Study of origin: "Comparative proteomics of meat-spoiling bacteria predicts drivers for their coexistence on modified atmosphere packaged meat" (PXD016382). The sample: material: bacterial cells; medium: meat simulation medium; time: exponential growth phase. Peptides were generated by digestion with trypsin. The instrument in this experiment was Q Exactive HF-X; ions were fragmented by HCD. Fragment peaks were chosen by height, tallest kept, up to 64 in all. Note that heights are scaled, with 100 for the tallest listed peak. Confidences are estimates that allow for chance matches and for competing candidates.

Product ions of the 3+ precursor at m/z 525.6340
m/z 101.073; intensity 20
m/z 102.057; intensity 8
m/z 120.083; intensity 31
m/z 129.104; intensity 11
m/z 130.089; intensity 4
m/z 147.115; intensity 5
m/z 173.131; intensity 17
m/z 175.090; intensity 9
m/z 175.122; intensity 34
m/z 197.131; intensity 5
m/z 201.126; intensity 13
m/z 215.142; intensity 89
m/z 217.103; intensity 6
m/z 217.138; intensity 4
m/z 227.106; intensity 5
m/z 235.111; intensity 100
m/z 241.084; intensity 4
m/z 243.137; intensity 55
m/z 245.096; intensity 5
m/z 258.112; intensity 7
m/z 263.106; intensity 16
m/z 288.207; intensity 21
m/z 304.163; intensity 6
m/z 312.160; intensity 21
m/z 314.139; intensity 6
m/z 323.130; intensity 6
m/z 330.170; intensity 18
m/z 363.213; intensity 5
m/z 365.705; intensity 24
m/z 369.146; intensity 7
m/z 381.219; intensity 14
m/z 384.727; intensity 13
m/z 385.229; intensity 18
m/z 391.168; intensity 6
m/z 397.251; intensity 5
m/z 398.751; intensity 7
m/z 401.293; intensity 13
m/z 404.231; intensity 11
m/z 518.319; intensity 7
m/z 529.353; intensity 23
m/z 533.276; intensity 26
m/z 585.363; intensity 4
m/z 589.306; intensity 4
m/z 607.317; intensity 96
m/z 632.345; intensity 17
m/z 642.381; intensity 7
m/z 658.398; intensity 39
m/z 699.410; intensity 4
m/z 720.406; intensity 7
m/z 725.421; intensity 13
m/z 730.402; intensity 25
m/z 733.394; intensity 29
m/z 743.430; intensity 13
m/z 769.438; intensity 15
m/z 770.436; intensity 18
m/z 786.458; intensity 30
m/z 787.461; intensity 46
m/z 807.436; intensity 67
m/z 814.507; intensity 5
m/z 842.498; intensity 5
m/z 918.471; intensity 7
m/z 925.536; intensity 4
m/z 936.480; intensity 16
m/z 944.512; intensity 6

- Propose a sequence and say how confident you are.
  ARIPFGTVTVETQR
ID confidence: high, 99%
Not ruled out: none close

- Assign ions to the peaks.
  immonium Q 101.07
immonium E 102.06
immonium F 120.08
y1 175.12
b7-H2O²⁺ 363.21
y3 404.23
y4 533.28
b5 585.36
y5 632.35
b6 642.38
b7-H2O 725.42
y6 733.39
b7 743.43
a8 814.51
b8 842.50
b9-H2O 925.54
Another precursor seems to contribute: LESIPESFK [z=2] - y1 147.12, b2 243.14, b3 330.17, y3 381.22, y5 607.32, y6 720.41, y7 807.44, y8 936.48